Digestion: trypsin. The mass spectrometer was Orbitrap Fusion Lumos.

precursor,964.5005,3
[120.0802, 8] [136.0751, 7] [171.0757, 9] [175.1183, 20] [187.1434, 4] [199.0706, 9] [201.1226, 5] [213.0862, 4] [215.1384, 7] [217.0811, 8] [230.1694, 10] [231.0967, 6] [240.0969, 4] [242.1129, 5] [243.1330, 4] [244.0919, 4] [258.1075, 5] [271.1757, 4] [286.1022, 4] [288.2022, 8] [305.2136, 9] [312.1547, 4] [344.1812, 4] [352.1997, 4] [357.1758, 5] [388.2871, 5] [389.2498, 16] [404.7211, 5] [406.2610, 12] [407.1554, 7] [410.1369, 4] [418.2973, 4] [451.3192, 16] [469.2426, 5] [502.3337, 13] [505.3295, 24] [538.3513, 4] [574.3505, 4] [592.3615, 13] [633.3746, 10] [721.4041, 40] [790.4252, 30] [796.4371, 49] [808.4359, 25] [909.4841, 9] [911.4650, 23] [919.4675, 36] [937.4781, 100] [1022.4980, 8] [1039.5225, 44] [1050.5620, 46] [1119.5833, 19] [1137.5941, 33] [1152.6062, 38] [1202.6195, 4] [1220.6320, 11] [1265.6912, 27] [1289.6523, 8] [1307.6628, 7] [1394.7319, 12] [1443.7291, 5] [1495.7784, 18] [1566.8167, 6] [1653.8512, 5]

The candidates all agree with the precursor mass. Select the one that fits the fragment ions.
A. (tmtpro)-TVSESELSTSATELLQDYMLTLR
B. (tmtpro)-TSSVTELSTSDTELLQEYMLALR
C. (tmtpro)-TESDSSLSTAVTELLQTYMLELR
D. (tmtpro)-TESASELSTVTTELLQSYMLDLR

A = (tmtpro)-TVSESELSTSATELLQDYMLTLR.

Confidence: 0.99
What each peak is: 175.1183 (y1), 288.2022 (y2), 389.2498 (y3), 502.3337 (y4), 633.3746 (y5), 796.4371 (y6), 911.4650 (y7), 1039.5225 (y8), 1152.6062 (y9), 1265.6912 (y10), 1394.7319 (y11), 1495.7784 (y12), 1566.8167 (y13), 1653.8512 (y14), 406.2610 (b1), 505.3295 (b2), 592.3615 (b3), 721.4041 (b4), 808.4359 (b5), 937.4781 (b6), 1050.5620 (b7), 1137.5941 (b8), 271.1757 (y2-NH3), 1022.4980 (y8-NH3), 574.3505 (b3-H2O), 790.4252 (b5-H2O), 919.4675 (b6-H2O), 1119.5833 (b8-H2O), 1220.6320 (b9-H2O), 1307.6628 (b10-H2O), 909.4841 (a6), 187.1434 (internal LT-CO), 199.0706 (internal SE-H2O), 201.1226 (internal LS), 213.0862 (internal TE-H2O), 215.1384 (internal LT), 217.0811 (internal SE), 231.0967 (internal TE), 243.1330 (internal EL), 244.0919 (internal QD), 344.1812 (internal TEL), 357.1758 (internal LQD), 407.1554 (internal QDY), 410.1369 (internal DYM), 136.0751 (imm. Y), 305.2136 (cleaved tag)